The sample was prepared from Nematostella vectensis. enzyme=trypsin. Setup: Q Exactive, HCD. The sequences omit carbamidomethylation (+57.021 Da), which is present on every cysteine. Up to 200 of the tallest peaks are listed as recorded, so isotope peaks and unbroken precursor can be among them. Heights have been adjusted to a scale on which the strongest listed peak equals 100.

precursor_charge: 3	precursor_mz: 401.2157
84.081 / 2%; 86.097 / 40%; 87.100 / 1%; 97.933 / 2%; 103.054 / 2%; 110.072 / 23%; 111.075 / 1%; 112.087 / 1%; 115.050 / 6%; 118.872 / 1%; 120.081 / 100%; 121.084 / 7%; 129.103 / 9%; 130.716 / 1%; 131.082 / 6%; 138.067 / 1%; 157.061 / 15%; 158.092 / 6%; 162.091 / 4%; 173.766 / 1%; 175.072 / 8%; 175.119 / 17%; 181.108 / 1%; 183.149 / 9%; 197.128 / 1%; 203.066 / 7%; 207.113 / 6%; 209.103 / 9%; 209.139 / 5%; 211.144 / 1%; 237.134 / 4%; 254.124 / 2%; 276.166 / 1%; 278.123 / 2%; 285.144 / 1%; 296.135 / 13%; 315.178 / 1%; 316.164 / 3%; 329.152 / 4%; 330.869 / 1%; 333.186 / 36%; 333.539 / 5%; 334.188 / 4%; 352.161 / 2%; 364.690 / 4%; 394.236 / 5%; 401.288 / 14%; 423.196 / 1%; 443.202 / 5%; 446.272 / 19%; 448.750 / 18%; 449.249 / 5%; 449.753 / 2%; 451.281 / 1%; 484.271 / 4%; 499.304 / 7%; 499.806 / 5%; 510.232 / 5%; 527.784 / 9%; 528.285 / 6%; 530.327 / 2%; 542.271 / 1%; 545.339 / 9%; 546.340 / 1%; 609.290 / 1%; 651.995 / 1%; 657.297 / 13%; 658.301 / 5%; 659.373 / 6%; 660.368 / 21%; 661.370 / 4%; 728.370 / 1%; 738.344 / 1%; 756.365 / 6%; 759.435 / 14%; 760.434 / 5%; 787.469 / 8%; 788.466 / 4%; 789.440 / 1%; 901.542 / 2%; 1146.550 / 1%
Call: FSAHVDVIGTR (99%)
Modified residues: none
Elemental formula: C53H84N16O16
Theoretical neutral mass: 1200.6251 Da
Precursor error: +0.1 ppm
Share of listed intensity explained: 74%
Measured neutral mass: 1200.625 Da
Termini: one end was not made by the enzyme
Residues whose order the peaks leave open: none
Explained peaks:
y1 175.119
y2 276.166
y3 333.186
y4 446.272
y5 545.339
y6 660.368
y7 759.435
y8++ 448.750
y9++ 484.271
y10++ 527.784
b4 443.202
b5 542.271
b6 657.297
b6++ 329.152
b7 756.365
y1-NH3 158.092
y3-H2O 315.178
y3-NH3 316.164
a2 207.113
a7 728.370
int(AH-CO) 181.108
int(AH) 209.103
int(HV-CO) 209.139
int(HV) 237.134
int(SAH-H2O) 278.123
int(SAH) 296.135
int(HVD) 352.161
int(AHVD) 423.196
imm(L/I) 86.097
imm(H) 110.072
imm(R-NH3) 112.087
imm(F) 120.081
imm(L/I) isotope 87.100
imm(H) isotope 111.075
imm(F) isotope 121.084
y3 isotope 334.188
y8++ isotope 449.249
y8++ 2nd isotope 449.753
y10++ isotope 528.285
y5 isotope 546.340
b6 isotope 658.301
y6 isotope 661.370
y7 isotope 760.434